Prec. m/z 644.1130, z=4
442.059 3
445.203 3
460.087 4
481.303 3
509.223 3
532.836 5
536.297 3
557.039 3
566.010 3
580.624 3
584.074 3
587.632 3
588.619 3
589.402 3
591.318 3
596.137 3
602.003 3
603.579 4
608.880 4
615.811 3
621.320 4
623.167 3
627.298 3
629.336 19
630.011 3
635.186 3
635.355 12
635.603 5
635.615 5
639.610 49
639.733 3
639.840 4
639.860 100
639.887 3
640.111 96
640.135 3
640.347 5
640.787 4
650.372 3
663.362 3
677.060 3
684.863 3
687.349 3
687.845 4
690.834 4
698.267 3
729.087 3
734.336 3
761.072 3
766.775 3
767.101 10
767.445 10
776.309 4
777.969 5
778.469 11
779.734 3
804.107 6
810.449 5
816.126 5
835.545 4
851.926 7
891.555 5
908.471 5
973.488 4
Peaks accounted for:
y7: 835.545
y9²⁺: 532.836
y13²⁺: 777.969
y20³⁺: 766.775
b5-H2O: 509.223
b7-NH3: 776.309
b8-NH3²⁺: 445.203
b11-NH3²⁺: 640.787
prec-H2O⁴⁺: 639.610
prec-NH3⁴⁺: 639.860
prec-NH3⁴⁺ 13C: 640.111
Peptide candidates:
#1 QFGGHHELIDYVITKGKVIYKK, uncertain
Neutral mass: 2572.423 Da

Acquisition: Taxon: Mus musculus. Conditions of this sample: material: liver; extract: endogenous peptide extract. No protease step here; the peptides were measured undigested. Spectra from timsTOF HT.